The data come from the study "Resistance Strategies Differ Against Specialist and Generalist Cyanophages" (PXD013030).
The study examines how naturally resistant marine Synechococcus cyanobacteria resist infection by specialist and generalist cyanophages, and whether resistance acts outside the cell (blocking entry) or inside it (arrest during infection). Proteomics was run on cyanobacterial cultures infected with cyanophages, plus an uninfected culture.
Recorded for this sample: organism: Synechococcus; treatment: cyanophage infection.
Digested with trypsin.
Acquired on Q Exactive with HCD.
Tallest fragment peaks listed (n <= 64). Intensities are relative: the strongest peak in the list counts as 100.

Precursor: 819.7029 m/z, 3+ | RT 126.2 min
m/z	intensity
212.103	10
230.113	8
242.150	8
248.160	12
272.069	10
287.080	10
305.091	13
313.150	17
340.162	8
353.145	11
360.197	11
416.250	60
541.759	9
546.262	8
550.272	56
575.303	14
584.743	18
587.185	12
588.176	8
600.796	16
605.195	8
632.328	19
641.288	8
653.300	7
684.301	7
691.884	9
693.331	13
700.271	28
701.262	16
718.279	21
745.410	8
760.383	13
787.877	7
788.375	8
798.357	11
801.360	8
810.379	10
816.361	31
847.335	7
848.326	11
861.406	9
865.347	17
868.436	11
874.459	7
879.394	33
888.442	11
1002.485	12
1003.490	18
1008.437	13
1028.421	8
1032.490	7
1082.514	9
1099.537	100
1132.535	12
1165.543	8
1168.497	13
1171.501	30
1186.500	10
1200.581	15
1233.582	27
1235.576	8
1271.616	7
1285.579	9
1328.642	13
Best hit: EC[Carbamidomethyl]SNNIFYTGATPNQQSEPATK
Assignment confidence: very strong, 99%
Modifications: carbamidomethylation on C2 | Calculated monoisotopic mass: 2456.0914 Da | Error: -1.8 ppm | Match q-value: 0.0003 | Stretches of unproven order: E1-N5, S17-E18, P19-A20, T21-K22
Annotation: 248.16: y2 | 416.25: y4 | 632.33: y6 | 760.38: y7 | 888.44: y8 | 1002.49: y9 | 1099.54: y10 | 550.27: y10 2+ | 1200.58: y11 | 600.80: y11 2+ | 1271.62: y12 | 1328.64: y13 | 605.20: b5 | 718.28: b6 | 865.35: b7 | 1028.42: b8 | 1082.51: y10-NH3 | 541.76: y10-NH3 2+ | 787.88: y15-H2O 2+ | 861.41: y16-H2O 2+ | 1032.49: y19-NH3 2+ | 272.07: b2-H2O | 587.19: b5-H2O | 588.18: b5-NH3 | 700.27: b6-H2O | 701.26: b6-NH3 | 847.34: b7-H2O | 848.33: b7-NH3 | 212.10: int PN | 230.11: int TGA | 313.15: int TPN | 340.16: int PNQ | 788.38: y15-H2O 2+ M+1